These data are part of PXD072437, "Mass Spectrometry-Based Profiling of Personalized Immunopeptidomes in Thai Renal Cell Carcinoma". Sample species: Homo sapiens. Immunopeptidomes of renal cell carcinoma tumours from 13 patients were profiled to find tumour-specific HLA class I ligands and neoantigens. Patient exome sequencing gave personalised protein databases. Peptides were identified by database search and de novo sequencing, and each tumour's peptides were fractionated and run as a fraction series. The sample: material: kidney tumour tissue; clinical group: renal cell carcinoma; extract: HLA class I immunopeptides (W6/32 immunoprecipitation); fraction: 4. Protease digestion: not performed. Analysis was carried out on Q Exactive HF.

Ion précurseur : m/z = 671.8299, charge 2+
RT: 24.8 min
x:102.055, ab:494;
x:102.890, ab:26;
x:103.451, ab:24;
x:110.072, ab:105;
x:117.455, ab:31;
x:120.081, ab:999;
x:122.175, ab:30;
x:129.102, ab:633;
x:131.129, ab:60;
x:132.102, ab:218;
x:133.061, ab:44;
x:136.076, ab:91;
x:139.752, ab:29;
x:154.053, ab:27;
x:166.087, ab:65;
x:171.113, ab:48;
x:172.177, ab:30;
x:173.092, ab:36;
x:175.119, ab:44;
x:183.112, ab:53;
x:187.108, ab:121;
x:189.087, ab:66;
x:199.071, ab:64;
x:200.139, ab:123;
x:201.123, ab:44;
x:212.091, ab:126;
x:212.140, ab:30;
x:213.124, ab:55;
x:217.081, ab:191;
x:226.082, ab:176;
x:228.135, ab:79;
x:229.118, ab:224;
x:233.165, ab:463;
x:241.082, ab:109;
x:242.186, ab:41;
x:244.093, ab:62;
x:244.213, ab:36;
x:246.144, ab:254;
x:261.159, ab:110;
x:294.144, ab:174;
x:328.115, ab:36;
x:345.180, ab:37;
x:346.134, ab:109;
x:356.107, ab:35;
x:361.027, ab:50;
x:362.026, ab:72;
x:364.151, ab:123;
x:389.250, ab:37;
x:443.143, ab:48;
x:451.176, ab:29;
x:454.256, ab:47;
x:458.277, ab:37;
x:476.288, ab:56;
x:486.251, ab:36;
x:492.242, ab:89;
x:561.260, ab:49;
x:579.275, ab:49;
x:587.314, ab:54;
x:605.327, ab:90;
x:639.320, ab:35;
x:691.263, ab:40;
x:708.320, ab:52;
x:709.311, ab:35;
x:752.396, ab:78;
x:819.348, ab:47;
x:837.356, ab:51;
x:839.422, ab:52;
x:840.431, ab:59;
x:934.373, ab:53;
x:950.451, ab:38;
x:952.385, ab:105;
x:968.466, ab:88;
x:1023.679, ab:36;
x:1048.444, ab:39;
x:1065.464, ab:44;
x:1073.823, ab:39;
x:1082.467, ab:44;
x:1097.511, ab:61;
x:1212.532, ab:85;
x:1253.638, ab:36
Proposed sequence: FLKSEFSEENI - 50%; FLKSEFSEENL - 50%
Precursor neutral mass: 1341.645 Da
Assignments under the best match: imm(E) 102.055, imm(F) 120.081, y1 132.102, y2-18 228.135, y2-17 229.118, a2 233.165, y2 246.144, b2 261.159, internal SEF 364.151, b3 389.250, b4-18 458.277, b4 476.288, internal KSEF 492.242, b5-18 587.314, b5 605.327, b6 752.396, b7 839.422, b8-18 950.451, b8 968.466, y9-17 1065.464, b9 1097.511